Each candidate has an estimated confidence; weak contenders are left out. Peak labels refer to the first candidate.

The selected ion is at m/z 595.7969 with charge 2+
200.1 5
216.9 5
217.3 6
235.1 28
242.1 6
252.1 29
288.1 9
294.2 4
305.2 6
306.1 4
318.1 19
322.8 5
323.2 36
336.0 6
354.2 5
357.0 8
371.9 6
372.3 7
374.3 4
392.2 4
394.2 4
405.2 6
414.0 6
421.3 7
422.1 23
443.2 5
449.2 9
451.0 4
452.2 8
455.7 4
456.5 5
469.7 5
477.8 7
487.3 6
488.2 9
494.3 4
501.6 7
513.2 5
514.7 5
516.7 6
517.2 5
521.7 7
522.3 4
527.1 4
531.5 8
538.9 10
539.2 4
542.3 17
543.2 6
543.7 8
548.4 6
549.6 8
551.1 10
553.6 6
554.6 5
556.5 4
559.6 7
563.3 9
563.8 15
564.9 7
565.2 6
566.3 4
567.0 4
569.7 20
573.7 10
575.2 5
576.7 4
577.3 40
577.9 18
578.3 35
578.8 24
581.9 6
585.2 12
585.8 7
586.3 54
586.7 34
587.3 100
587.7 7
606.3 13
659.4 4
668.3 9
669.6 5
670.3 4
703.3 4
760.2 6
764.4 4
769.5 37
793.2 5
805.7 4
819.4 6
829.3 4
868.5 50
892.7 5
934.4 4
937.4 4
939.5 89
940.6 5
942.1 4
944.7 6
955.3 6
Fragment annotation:
200.1 y2-18
235.1 b2-17
252.1 b2
305.2 b3-18
323.2 b3
354.2 y4-18
372.3 y4
394.2 a4
405.2 b4-17
422.1 b4
538.9 y10^2+
585.2 b5
587.3 precursor-18^2+
606.3 y6
769.5 y7
819.4 b7
868.5 y8
939.5 y9
940.6 y9 isotope
Best hit: NHAVYYAGPAK, probability 99%
Formula: C55H79N15O15; Monoisotopic mass: 1189.5880 Da; Matched intensity: 41%; Bond coverage: 6 of 10; Protein match: fumarate hydratase (AB1Y20_002565, A0AB34J9P3); Observed mass: 1189.579 Da; Order not fixed by the main ion series: Y6-A7, G8-K11

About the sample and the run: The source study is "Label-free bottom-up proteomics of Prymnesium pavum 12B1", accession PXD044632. The biological material was derived from Prymnesium parvum. Proteins were cut into peptides with trypsin. Measured on Orbitrap Fusion (CID). Low-resolution MS/MS; allow 0.5 m/z on fragment masses.